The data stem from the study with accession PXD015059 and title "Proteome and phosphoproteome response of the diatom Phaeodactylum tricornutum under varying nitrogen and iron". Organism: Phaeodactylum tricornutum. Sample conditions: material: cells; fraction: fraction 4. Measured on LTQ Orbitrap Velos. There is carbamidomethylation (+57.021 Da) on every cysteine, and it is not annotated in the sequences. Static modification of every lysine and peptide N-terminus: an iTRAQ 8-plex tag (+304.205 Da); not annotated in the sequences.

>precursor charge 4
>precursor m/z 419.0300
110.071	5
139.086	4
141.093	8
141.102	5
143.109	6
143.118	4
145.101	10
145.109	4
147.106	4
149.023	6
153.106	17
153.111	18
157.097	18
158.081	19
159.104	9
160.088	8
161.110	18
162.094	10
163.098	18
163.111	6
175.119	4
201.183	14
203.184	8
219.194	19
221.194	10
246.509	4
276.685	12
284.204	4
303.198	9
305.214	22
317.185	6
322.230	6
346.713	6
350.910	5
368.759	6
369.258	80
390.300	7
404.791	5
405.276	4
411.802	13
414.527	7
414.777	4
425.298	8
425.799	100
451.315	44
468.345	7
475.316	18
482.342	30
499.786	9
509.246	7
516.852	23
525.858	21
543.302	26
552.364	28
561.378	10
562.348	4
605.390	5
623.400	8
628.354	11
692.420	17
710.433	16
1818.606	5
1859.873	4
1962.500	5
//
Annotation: b2²⁺ (425.799); b1²⁺ (369.258); y1 (451.315); b3²⁺ (482.342); y2 (552.364); b4-H2O²⁺ (516.852); cleaved tag (305.214); b4²⁺ (525.858); y4-H2O (692.420); y4 (710.433); y2²⁺ (276.685); b5²⁺ (561.378); y3-H2O²⁺ (303.198); y3 (623.400); parent-H2O⁴⁺ (414.527); y4-H2O²⁺ (346.713); y3-H2O (605.390); parent-NH3⁴⁺ (414.777)
Matches:
* KLISATK - 99%
Mods: only the fixed ones
Measured neutral mass: 1672.091 Da
Order taken from the database: none